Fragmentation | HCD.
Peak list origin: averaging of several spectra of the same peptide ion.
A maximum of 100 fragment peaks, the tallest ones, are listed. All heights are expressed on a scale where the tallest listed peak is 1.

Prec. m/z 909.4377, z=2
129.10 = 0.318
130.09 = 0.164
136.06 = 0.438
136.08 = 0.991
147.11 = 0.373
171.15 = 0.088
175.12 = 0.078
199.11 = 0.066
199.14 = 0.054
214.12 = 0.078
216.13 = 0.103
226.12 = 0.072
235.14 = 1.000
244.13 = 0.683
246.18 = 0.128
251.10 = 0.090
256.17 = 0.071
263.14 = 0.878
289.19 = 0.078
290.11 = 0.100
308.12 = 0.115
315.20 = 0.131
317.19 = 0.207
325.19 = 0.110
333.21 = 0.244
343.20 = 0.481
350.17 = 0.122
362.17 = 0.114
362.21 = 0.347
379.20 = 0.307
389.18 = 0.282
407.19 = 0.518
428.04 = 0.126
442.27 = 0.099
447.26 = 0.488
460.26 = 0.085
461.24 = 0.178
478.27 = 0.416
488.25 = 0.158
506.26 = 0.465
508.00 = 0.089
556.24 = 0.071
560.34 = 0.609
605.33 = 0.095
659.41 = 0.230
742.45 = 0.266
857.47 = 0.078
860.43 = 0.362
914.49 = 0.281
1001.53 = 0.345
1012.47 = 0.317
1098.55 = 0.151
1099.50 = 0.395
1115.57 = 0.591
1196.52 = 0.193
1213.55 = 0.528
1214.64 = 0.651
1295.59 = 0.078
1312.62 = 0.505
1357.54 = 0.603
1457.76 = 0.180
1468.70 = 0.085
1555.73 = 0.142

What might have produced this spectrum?
VYSGVVNSGDT[Phospho]VLNSVK
Estimated confidence: 0.99

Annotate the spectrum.
129.10  y1-H2O
130.09  y1-NH3
136.08  imm. Y
147.11  y1
171.15  VV-CO internal
199.14  VV internal
214.12  VN internal
226.12  SGV-H2O internal
235.14  a2
244.13  SGV internal
246.18  y2
251.10  YS internal
256.17  GVV internal
263.14  b2
290.11  YSG-H2O internal
308.12  YSG internal
315.20  y3-H2O
333.21  y3
343.20  SGVV internal
350.17  b3
379.20  a4
389.18  b4-H2O
407.19  b4
447.26  y4
478.27  a5
488.25  b5-H2O
506.26  b5
560.34  y5
605.33  b6
659.41  y6
742.45  y7-H3PO4
857.47  y8-H3PO4
914.49  y9-H3PO4
1001.53  y10-H3PO4
1012.47  y9
1099.50  y10
1115.57  y11-H3PO4
1196.52  y11-NH3
1213.55  y11
1214.64  y12-H3PO4
1295.59  y12-NH3
1312.62  y12
1457.76  y15-H3PO4
1468.70  y14
1555.73  y15

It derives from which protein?
Elongation factor G (fusA, P0A6M8), residues 338 to 354.

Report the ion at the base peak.
The identity of the m/z 235.14 peak is a2: the first 2 residues (VY), charge 1+, minus CO.

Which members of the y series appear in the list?
y1, y2, y3, y4, y5, y6, y9, y10, y11, y12, y14 and y15.